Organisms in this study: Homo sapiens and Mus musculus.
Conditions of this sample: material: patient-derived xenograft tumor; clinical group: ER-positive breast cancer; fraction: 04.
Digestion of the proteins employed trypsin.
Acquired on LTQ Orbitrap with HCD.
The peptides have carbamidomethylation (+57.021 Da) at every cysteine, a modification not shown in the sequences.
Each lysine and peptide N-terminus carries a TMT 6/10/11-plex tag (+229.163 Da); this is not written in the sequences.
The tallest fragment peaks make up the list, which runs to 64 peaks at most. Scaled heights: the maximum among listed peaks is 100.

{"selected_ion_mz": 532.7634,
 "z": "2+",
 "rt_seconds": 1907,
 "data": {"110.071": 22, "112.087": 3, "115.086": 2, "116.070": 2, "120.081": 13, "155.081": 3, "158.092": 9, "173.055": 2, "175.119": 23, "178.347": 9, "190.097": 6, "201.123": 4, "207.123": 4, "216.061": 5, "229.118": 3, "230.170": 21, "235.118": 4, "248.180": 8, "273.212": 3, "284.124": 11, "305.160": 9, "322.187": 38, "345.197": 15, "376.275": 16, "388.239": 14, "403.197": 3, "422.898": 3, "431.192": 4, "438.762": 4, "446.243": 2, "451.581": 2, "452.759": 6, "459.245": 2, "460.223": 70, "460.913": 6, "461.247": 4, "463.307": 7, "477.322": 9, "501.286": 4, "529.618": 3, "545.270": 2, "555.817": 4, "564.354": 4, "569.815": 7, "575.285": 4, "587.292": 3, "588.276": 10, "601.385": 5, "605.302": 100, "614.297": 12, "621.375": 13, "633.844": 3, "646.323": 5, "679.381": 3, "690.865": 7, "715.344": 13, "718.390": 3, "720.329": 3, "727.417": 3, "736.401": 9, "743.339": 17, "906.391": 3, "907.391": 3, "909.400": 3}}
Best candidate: DDPGEFR, probability 95%
Modified residues: only the fixed ones; Elemental formula: C43[13C]4H70N11[15N]O16; Calculated monoisotopic mass: 1063.5137 Da; Mass error: -1.4 ppm; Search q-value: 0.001; Precursor neutral mass: 1063.512 Da
Peak identities: y1 175.119; y2 322.187; y5 605.302; y6 720.329; b1 345.197; b2 460.223; b4 614.297; b5 743.339; y1-NH3 158.092; y2-NH3 305.160; y5-H2O 587.292; y5-NH3 588.276; a5 715.344; internal-PG 155.081; internal-PGE 284.124; internal-PGEF 431.192; imm. R-NH3 112.087; imm. F 120.081; tag ion 230.170